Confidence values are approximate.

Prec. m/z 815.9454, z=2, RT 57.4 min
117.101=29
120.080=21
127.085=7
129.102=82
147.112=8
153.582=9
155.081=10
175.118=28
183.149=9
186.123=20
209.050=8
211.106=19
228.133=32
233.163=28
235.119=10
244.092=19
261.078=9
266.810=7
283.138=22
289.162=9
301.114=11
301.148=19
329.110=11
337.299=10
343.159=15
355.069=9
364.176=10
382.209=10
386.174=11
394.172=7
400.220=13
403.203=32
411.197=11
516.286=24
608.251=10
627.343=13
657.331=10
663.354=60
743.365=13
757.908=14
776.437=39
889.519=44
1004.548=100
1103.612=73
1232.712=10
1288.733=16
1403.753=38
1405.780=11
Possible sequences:
- VQDGKVDLIFINNR, probability 99%
Modified residues: none
Elemental formula: C72H119N21O22
Theoretical neutral mass: 1629.8839 Da
Intensity explained: 64%
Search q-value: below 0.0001
Source protein: Uncharacterized protein (NITMOv2_0369, A0A0K2G791)
Position in protein: 98-111
Organism: Nitrospira moscoviensis
Order not fixed by the main ion series: V1-Q2, G4-K5
Peak assignments:
y1: 175.118
y2: 289.162
y3: 403.203
y4: 516.286
y5: 663.354
y6: 776.437
y7: 889.519
y8: 1004.548
y9: 1103.612
y11: 1288.733
y12: 1403.753
b2: 228.133
b3: 343.159
b6: 627.343
y3-NH3: 386.174
b2-NH3: 211.106
GK internal: 186.123
QD internal: 244.092
QDG internal: 301.114
DGK internal: 301.148
DGKV internal: 400.220
immonium F: 120.080

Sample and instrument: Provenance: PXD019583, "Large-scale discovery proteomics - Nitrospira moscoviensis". Sample organism: Nitrospira moscoviensis. The proteins underwent trypsin digestion. Acquisition was done on Q Exactive.